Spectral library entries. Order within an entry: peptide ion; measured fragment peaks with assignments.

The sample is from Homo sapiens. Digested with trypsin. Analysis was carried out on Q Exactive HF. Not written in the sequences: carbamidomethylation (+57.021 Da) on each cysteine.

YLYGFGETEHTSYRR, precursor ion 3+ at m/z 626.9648
110.071 [4] = immonium H
120.081 [8] = immonium F
129.102 [8]
131.259 [2]
134.612 [2]
136.076 [100] = immonium Y
136.088 [3]
159.091 [4]
175.119 [17] = y1
183.229 [2]
200.142 [2]
221.092 [3] = internal YG
244.092 [2]
244.165 [3]
249.160 [57] = a2
255.150 [5]
272.175 [10]
277.154 [14] = b2
410.212 [3] = y6^2
413.319 [2]
525.261 [9] = y8^2
618.293 [13] = y10^2
634.822 [2]
665.337 [2] = y5-17
681.325 [2]
691.823 [9] = y11^2
711.824 [7] = y12-17^2
720.337 [35] = y12^2
771.343 [2]
779.857 [3]
784.849 [3]
792.868 [3] = y13-18^2
793.363 [7] = y13-17^2
793.855 [10]
801.869 [65] = y13^2
858.404 [3] = y14^2
858.912 [7] = y14^2 M+1
871.426 [2]
896.916 [2]
954.435 [7]
1046.735 [2]
1227.707 [2]
1269.408 [2]
1807.272 [2]
1834.157 [2]
Confidence: 0.99

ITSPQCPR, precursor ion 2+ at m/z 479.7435
103.069 [11]
105.906 [11]
110.072 [79]
129.102 [23]
134.622 [14]
147.113 [14]
149.478 [11]
160.180 [11]
166.049 [12]
175.119 [100] = y1
183.077 [29]
185.165 [79]
187.142 [12] = a2
189.240 [11]
197.130 [18] = b2-18
200.103 [68]
208.431 [21]
213.160 [18]
215.139 [19] = b2
272.170 [13] = y2
303.178 [25]
329.160 [53] = y5^2
423.239 [13]
432.209 [22] = y3
558.337 [21]
560.264 [24] = y4
617.298 [67]
635.311 [64]
657.314 [74] = y5
687.380 [18]
744.356 [81] = y6
746.348 [83]
749.531 [12]
758.416 [95]
762.068 [15]
845.387 [49] = y7
859.428 [17]
870.441 [14]
Confidence: 0.99